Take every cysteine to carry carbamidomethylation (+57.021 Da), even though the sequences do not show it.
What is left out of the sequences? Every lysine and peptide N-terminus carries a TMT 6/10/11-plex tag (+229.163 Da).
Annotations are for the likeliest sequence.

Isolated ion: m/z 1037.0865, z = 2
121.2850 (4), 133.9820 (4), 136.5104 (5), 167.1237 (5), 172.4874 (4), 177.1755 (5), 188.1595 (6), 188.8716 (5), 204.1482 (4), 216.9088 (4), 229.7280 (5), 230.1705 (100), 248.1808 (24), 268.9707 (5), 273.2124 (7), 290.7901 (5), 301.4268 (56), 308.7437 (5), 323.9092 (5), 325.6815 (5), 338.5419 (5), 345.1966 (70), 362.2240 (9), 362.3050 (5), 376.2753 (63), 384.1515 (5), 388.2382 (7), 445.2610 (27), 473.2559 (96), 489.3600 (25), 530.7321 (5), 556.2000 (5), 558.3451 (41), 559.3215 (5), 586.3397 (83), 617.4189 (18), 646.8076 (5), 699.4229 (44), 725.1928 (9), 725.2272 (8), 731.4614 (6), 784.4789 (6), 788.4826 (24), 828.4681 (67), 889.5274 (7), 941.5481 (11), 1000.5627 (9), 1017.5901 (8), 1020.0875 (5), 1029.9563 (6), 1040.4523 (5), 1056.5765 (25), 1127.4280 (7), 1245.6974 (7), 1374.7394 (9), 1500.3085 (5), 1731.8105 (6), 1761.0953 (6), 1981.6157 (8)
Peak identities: y1 376.2753, y2 489.3600, y3 617.4189, y4 731.4614, y5 788.4826, y6 889.5274, y7 1017.5901, y9 1245.6974, y10 1374.7394, b1 345.1966, b2 473.2559, b3 586.3397, b4 699.4229, b5 828.4681, b6 941.5481, b7 1056.5765, y7-NH3 1000.5627, a2 445.2610, a3 558.3451, cleaved tag 230.1705
Likeliest peptide: DQIIELDQTGNQLK - 99%
Error: +3.1 ppm | Bonds covered: 13 of 13 | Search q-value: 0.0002 | Protein match: Microtubule-actin cross-linking factor 1, isoforms 6/7 (Macf1, Q69ZZ9) | Order not fixed by the main ion series: none

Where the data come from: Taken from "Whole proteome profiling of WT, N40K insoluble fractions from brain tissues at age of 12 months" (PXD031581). Organism: Mus musculus. Recorded for this sample: run type: fraction series; material: hippocampus; time: 12 months of age; extract: RIPA-insoluble fraction (8 M urea, 2% SDS); tmt mix: wild type and N40K transgenic; fraction: 35. Protein digestion was performed with trypsin. Instrument and fragmentation method: Q Exactive HF, HCD.